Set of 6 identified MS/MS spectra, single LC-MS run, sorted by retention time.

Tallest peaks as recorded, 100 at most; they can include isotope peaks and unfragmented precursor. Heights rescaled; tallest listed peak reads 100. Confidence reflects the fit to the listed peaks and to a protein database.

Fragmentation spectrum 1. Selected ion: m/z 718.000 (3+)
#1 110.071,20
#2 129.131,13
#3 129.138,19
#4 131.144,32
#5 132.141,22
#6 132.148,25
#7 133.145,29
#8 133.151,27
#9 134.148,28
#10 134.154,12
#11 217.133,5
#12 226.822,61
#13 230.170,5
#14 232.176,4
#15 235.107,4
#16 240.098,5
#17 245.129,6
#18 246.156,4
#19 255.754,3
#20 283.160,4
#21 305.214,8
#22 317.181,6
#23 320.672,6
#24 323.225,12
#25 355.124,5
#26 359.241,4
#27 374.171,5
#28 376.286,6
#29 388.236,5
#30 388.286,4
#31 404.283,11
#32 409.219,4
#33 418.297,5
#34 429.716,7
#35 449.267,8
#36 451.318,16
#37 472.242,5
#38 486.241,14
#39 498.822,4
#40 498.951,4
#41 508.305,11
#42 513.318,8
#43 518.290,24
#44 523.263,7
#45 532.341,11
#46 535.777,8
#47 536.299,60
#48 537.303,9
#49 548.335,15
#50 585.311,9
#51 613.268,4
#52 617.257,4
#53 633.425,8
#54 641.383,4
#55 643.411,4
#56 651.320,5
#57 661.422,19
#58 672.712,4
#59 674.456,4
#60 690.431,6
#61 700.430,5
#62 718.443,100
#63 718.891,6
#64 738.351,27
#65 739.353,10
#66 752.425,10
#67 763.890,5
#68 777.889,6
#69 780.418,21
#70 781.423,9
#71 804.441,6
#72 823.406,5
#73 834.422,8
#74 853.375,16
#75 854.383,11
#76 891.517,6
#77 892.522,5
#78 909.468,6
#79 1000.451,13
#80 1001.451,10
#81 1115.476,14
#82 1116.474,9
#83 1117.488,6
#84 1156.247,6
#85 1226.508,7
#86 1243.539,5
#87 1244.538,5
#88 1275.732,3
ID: (tmtpro)-GSSPFEQDFDSQNYAR
Assignment confidence: 0.99
Mods: a TMTpro tag on the N-terminus
Fragment ions:
| m/z | ion |
|---|---|
| 246.156 | y2 |
| 409.219 | y3 |
| 523.263 | y4 |
| 651.320 | y5 |
| 738.351 | y6 |
| 853.375 | y7 |
| 1000.451 | y8 |
| 1115.476 | y9 |
| 1243.539 | y10 |
| 449.267 | b2 |
| 536.299 | b3 |
| 780.418 | b5 |
| 909.468 | b6 |
| 1226.508 | y10-17 |
| 613.268 | y10-18^2 |
| 518.290 | b3-18 |
| 508.305 | a3 |
| 752.425 | a5 |
| 374.171 | int(PFE) |
| 617.257 | int(PFEQD) |
| 305.214 | tag ion |
| 129.131 | reporter ion |
| 129.138 | reporter ion |
| 131.144 | reporter ion |
| 132.141 | reporter ion |
| 132.148 | reporter ion |
| 133.145 | reporter ion |
| 133.151 | reporter ion |
| 134.148 | reporter ion |
| 134.154 | reporter ion |
| 537.303 | b3 13C |
| 739.353 | y6 13C |
| 781.423 | b5 13C |
| 854.383 | y7 13C |
| 1001.451 | y8 13C |
| 1116.474 | y9 13C |
| 1244.538 | y10 13C |

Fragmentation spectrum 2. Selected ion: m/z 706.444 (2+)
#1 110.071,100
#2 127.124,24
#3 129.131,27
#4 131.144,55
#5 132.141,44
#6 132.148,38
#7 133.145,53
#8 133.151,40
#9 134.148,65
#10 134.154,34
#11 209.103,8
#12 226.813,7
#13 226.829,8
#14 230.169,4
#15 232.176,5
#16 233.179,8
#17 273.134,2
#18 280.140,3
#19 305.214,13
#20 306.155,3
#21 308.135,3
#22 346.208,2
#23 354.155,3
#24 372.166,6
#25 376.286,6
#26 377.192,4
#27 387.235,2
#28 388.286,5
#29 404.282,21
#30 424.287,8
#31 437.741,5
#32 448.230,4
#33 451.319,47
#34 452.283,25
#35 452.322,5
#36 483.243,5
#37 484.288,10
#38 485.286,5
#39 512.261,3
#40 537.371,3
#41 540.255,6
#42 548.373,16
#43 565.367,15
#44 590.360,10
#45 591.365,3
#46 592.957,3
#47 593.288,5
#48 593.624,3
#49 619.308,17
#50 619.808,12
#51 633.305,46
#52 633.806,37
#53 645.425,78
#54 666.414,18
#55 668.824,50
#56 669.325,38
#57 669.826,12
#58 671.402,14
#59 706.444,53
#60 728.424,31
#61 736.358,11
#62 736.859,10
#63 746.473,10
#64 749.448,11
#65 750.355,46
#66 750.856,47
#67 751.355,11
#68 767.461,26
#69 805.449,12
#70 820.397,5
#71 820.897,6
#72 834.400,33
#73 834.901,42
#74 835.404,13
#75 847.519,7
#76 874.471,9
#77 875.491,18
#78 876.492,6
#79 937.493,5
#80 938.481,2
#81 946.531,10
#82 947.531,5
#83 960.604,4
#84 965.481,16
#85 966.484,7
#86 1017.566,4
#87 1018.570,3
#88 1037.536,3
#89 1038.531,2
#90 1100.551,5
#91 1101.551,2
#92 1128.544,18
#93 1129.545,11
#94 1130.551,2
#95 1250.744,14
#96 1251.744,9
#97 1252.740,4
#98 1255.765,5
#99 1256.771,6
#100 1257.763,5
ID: (tmtpro)-FITTPPK(tmtpro)
Assignment confidence: 0.99
Mods: a TMTpro tag on the N-terminus and a TMTpro tag on K7
Fragment ions:
| m/z | ion |
|---|---|
| 451.319 | y1 |
| 548.373 | y2 |
| 645.425 | y3 |
| 746.473 | y4 |
| 847.519 | y5 |
| 960.604 | y6 |
| 452.283 | b1 |
| 565.367 | b2 |
| 666.414 | b3 |
| 767.461 | b4 |
| 749.448 | b4-18 |
| 424.287 | a1 |
| 537.371 | a2 |
| 706.444 | parent^2 |
| 305.214 | tag ion |
| 127.124 | reporter ion |
| 129.131 | reporter ion |
| 131.144 | reporter ion |
| 132.141 | reporter ion |
| 132.148 | reporter ion |
| 133.145 | reporter ion |
| 133.151 | reporter ion |
| 134.148 | reporter ion |
| 134.154 | reporter ion |
| 452.322 | y1 13C |

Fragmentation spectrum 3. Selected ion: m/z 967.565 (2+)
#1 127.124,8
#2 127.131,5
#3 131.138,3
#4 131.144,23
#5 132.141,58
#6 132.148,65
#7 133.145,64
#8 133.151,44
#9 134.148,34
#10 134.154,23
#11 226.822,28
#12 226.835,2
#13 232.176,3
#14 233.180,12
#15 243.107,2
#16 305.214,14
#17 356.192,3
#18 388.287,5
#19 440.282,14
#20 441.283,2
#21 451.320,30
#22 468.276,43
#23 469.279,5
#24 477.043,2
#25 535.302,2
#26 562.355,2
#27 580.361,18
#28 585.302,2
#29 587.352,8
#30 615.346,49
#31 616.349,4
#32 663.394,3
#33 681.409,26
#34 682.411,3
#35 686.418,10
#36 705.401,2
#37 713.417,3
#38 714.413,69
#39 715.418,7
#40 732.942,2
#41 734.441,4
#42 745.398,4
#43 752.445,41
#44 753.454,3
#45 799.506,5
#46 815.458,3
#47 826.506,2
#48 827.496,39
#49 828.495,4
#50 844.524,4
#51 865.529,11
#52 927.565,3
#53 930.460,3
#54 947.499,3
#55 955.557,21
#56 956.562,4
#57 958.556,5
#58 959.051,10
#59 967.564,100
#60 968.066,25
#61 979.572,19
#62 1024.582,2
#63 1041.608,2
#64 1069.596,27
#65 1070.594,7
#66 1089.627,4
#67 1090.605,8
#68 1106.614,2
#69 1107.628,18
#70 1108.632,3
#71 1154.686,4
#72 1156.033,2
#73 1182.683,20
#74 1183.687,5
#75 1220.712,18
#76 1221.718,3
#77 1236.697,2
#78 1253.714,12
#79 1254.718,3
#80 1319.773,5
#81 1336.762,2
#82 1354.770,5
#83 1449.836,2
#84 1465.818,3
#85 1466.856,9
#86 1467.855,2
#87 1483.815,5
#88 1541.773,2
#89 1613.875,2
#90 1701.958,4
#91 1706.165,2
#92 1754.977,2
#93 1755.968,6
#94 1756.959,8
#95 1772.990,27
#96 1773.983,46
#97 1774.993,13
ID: (tmtpro)-YFVIQNIATEK(tmtpro)
Assignment confidence: 0.99
Mods: a TMTpro tag on the N-terminus and a TMTpro tag on K11
Fragment ions:
| m/z | ion |
|---|---|
| 451.320 | y1 |
| 580.361 | y2 |
| 681.409 | y3 |
| 752.445 | y4 |
| 865.529 | y5 |
| 979.572 | y6 |
| 1107.628 | y7 |
| 1220.712 | y8 |
| 1319.773 | y9 |
| 1466.856 | y10 |
| 468.276 | b1 |
| 615.346 | b2 |
| 714.413 | b3 |
| 827.496 | b4 |
| 955.557 | b5 |
| 1069.596 | b6 |
| 1182.683 | b7 |
| 1253.714 | b8 |
| 1354.770 | b9 |
| 1483.815 | b10 |
| 562.355 | y2-18 |
| 663.394 | y3-18 |
| 734.441 | y4-18 |
| 1089.627 | y7-18 |
| 1090.605 | y7-17 |
| 1449.836 | y10-17 |
| 1236.697 | b8-17 |
| 1336.762 | b9-18 |
| 440.282 | a1 |
| 587.352 | a2 |
| 686.418 | a3 |
| 799.506 | a4 |
| 927.565 | a5 |
| 1041.608 | a6 |
| 1154.686 | a7 |
| 958.556 | parent-18^2 |
| 959.051 | parent-17^2 |
| 967.564 | parent^2 |
| 243.107 | int(QN) |
| 356.192 | int(IQN) |
| 469.279 | int(IQNI) |
| 305.214 | tag ion |
| 127.124 | reporter ion |
| 127.131 | reporter ion |
| 131.138 | reporter ion |
| 131.144 | reporter ion |
| 132.141 | reporter ion |
| 132.148 | reporter ion |
| 133.145 | reporter ion |
| 133.151 | reporter ion |
| 134.148 | reporter ion |
| 134.154 | reporter ion |
| 441.283 | a1 13C |
| 616.349 | b2 13C |
| 682.411 | y3 13C |
| 715.418 | b3 13C |
| 753.454 | y4 13C |
| 828.495 | b4 13C |
| 956.562 | b5 13C |
| 968.066 | parent^2 13C |
| 1070.594 | b6 13C |
| 1108.632 | y7 13C |
| 1183.687 | b7 13C |
| 1221.718 | y8 13C |
| 1254.718 | b8 13C |
| 1467.855 | y10 13C |

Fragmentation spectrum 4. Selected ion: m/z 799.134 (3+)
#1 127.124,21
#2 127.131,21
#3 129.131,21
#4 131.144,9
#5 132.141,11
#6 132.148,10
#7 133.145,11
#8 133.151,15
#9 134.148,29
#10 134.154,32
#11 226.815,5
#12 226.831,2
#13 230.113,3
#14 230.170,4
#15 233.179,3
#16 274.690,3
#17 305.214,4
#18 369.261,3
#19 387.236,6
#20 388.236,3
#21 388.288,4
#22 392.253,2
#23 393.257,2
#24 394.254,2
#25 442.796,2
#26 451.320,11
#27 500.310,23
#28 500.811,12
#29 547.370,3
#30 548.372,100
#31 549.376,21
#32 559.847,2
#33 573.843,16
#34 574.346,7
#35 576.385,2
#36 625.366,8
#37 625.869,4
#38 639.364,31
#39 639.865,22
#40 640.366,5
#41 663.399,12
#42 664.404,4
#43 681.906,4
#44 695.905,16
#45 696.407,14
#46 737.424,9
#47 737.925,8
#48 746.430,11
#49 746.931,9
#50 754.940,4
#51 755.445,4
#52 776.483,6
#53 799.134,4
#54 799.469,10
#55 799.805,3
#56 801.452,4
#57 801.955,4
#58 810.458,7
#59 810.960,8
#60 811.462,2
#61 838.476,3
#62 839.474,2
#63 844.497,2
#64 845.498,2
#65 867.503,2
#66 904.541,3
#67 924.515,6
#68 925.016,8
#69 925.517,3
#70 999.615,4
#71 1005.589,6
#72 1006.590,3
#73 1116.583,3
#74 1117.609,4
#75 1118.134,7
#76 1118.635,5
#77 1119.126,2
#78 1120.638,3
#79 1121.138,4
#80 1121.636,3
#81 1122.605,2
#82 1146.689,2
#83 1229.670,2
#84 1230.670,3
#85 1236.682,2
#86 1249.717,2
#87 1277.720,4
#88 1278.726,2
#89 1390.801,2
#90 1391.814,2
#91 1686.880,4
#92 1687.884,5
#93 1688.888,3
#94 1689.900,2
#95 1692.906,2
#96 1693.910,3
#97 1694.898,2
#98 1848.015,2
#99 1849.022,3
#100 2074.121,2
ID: (tmtpro)-K(tmtpro)FDFMITQLDPK(tmtpro)
Assignment confidence: 0.99
Mods: a TMTpro tag on the N-terminus, a TMTpro tag on K1 and a TMTpro tag on K12
Fragment ions:
| m/z | ion |
|---|---|
| 451.320 | y1 |
| 548.372 | y2 |
| 274.690 | y2^2 |
| 663.399 | y3 |
| 776.483 | y4 |
| 904.541 | y5 |
| 1005.589 | y6 |
| 1249.717 | y8 |
| 625.366 | y8^2 |
| 369.261 | b1^2 |
| 442.796 | b2^2 |
| 999.615 | b3 |
| 500.310 | b3^2 |
| 1146.689 | b4 |
| 573.843 | b4^2 |
| 1277.720 | b5 |
| 639.364 | b5^2 |
| 1390.801 | b6 |
| 695.905 | b6^2 |
| 746.430 | b7^2 |
| 810.458 | b8^2 |
| 1848.015 | b10 |
| 924.515 | b10^2 |
| 737.424 | b7-18^2 |
| 801.452 | b8-18^2 |
| 799.134 | parent^3 |
| 230.113 | int(TQ) |
| 305.214 | tag ion |
| 127.124 | reporter ion |
| 127.131 | reporter ion |
| 129.131 | reporter ion |
| 131.144 | reporter ion |
| 132.141 | reporter ion |
| 132.148 | reporter ion |
| 133.145 | reporter ion |
| 133.151 | reporter ion |
| 134.148 | reporter ion |
| 134.154 | reporter ion |
| 500.811 | b3^2 13C |
| 549.376 | y2 13C |
| 574.346 | b4^2 13C |
| 625.869 | y8^2 13C |
| 639.865 | b5^2 13C |
| 640.366 | b5^2 13C2 |
| 664.404 | y3 13C |
| 696.407 | b6^2 13C |
| 737.925 | b7-18^2 13C |
| 746.931 | b7^2 13C |
| 799.469 | parent^3 13C |
| 799.805 | parent^3 13C2 |
| 801.955 | b8-18^2 13C |
| 810.960 | b8^2 13C |
| 811.462 | b8^2 13C2 |
| 925.016 | b10^2 13C |
| 925.517 | b10^2 13C2 |
| 1006.590 | y6 13C |
| 1278.726 | b5 13C |
| 1391.814 | b6 13C |
| 1849.022 | b10 13C |

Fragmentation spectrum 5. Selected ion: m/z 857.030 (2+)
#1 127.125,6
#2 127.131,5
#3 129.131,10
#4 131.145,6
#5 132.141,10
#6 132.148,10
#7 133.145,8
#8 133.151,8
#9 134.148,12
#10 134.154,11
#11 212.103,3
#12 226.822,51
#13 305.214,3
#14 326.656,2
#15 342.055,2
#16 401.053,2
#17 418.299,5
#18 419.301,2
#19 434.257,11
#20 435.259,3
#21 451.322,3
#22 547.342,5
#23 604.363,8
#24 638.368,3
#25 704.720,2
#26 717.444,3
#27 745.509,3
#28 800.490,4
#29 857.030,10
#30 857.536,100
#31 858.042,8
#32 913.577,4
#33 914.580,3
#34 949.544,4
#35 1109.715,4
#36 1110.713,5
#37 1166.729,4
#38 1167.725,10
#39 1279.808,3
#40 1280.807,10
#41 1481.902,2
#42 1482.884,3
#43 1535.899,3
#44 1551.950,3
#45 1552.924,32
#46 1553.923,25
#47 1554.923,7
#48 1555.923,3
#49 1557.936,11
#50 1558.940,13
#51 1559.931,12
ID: (tmtpro)-ELGPVLTGLIVAAR
Assignment confidence: 0.90
Mods: a TMTpro tag on the N-terminus
Fragment ions:
| m/z | ion |
|---|---|
| 1109.715 | y11 |
| 1166.729 | y12 |
| 1279.808 | y13 |
| 434.257 | b1 |
| 547.342 | b2 |
| 604.363 | b3 |
| 800.490 | b5 |
| 913.577 | b6 |
| 857.030 | parent^2 |
| 305.214 | tag ion |
| 127.125 | reporter ion |
| 127.131 | reporter ion |
| 129.131 | reporter ion |
| 131.145 | reporter ion |
| 132.141 | reporter ion |
| 132.148 | reporter ion |
| 133.145 | reporter ion |
| 133.151 | reporter ion |
| 134.148 | reporter ion |
| 134.154 | reporter ion |
| 435.259 | b1 13C |
| 914.580 | b6 13C |

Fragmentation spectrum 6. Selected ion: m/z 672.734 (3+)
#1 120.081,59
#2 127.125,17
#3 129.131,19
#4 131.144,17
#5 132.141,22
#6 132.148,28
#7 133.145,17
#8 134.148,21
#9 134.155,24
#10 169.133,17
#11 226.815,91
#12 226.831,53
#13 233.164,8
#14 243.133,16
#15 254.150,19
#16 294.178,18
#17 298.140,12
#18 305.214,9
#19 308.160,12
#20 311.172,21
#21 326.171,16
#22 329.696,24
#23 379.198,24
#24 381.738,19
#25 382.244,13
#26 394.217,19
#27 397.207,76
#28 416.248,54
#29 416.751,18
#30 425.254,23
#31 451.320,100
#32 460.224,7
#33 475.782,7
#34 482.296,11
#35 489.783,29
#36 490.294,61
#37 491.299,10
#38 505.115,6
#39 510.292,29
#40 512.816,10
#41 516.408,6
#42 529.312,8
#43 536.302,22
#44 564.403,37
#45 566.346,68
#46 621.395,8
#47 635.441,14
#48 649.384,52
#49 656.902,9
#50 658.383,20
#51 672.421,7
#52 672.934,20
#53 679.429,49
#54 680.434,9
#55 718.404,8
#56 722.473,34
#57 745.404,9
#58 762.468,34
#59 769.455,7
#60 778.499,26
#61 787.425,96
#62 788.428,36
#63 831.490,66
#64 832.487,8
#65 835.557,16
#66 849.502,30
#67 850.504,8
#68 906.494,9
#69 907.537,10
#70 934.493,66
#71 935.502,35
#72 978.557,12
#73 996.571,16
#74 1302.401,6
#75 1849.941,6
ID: (tmtpro)-SSGLISFLEVLDK(tmtpro)
Assignment confidence: 0.99
Mods: a TMTpro tag on the N-terminus and a TMTpro tag on K13
Fragment ions:
| m/z | ion |
|---|---|
| 451.320 | y1 |
| 566.346 | y2 |
| 679.429 | y3 |
| 778.499 | y4 |
| 907.537 | y5 |
| 769.455 | y11^2 |
| 536.302 | b3 |
| 649.384 | b4 |
| 762.468 | b5 |
| 849.502 | b6 |
| 996.571 | b7 |
| 831.490 | b6-18 |
| 978.557 | b7-18 |
| 120.081 | imm. F |
| 305.214 | tag ion |
| 127.125 | reporter ion |
| 129.131 | reporter ion |
| 131.144 | reporter ion |
| 132.141 | reporter ion |
| 132.148 | reporter ion |
| 133.145 | reporter ion |
| 134.148 | reporter ion |
| 134.155 | reporter ion |
| 680.434 | y3 13C |
| 832.487 | b6-18 13C |
| 850.504 | b6 13C |

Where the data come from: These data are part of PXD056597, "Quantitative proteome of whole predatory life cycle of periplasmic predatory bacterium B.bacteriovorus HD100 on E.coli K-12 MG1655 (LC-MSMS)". The sample analysed here came from Bdellovibrio bacteriovorus HD100. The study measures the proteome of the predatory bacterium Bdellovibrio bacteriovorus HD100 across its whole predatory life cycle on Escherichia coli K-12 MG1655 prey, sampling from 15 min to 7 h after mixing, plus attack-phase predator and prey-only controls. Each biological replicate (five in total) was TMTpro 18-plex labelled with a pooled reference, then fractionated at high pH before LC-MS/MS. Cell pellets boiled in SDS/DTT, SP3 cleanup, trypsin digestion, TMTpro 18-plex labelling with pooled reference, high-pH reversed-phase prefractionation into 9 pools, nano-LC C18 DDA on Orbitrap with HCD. Sample conditions: strain: HD100 and K-12 MG1655; material: cell pellet; genotype: wild type; medium: Ca/HEPES buffer. Proteins were digested with trypsin. Tandem mass spectra were obtained on Orbitrap Fusion Lumos.